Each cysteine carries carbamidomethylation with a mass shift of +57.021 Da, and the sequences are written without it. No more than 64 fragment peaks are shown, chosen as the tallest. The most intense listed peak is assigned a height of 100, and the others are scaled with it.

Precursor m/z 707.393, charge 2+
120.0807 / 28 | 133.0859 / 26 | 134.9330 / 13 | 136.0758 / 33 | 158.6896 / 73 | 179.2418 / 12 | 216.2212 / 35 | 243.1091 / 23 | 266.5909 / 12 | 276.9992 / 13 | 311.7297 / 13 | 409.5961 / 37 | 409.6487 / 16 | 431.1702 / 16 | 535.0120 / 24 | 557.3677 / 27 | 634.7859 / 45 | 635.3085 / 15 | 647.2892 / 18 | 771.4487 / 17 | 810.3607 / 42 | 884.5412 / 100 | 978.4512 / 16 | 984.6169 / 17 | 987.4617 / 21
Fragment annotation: y5 557.3677, y7 771.4487, y8 884.5412, b4 431.1702
Possible identities:
  GMNQVLDVPLTVK - probable
PTMs: none | Formula: C62H108N16O19S | Calculated mass: 1412.7697 Da | Backbone bonds with an ion: 4 of 12 | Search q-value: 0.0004 | Organism: Homo sapiens

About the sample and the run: Derived from Homo sapiens. Sample details: strain: HCT116; material: cells; treatment: DSP crosslinking; extract: immunoprecipitation, on-bead tryptic digest. Enzyme: trypsin. Mass spectrometer: Q Exactive Plus. Fragment peaks have been charge-reduced to 1+ wherever their charge could be determined.